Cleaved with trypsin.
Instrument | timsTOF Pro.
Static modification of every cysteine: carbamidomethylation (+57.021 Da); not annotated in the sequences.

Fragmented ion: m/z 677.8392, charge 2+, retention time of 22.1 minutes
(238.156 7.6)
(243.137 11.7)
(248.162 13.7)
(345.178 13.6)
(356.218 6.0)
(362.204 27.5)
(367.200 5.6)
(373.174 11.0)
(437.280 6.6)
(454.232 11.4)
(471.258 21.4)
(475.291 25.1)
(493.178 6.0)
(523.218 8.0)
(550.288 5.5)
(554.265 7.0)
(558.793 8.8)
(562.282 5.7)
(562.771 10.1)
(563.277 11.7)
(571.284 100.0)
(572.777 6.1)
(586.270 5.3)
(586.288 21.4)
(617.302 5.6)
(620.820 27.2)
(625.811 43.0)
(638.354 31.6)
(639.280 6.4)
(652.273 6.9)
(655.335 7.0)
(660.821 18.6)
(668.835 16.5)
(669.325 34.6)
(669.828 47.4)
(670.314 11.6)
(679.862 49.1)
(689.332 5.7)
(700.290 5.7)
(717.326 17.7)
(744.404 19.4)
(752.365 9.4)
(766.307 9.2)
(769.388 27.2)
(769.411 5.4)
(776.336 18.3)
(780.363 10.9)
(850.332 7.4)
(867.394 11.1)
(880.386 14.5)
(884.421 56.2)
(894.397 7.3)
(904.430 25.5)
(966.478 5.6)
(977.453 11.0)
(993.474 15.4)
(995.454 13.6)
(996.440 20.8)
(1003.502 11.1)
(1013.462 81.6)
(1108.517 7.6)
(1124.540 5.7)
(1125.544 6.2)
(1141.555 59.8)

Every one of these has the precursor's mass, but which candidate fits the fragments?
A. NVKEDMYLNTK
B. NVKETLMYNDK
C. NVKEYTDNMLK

A, i.e. NVKEDMYLNTK. A count of matched b and y ions gives 16 for A, 6 for B and 6 for C.

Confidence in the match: 99%
Ions assigned: 248.16 = y2, 345.18 = y3-NH3, 362.20 = y3, 373.17 = internal-KED, 454.23 = b4-NH3, 471.26 = b4, 475.29 = y4, 554.27 = b9^2+, 562.28 = y9-H2O^2+, 562.77 = y9-NH3^2+, 563.28 = y9-NH3^2+ M+1, 571.28 = y9^2+, 586.29 = b5, 620.82 = y10^2+, 638.35 = y5, 668.84 = parent-H2O^2+, 669.33 = parent-NH3^2+, 669.83 = parent-NH3^2+ M+1, 689.33 = a6, 717.33 = b6, 752.37 = y6-NH3, 769.39 = y6, 867.39 = y7-NH3, 880.39 = b7, 884.42 = y7, 993.47 = b8, 995.45 = y8-H2O, 996.44 = y8-NH3, 1013.46 = y8, 1124.54 = y9-NH3, 1125.54 = y9-NH3 M+1, 1141.56 = y9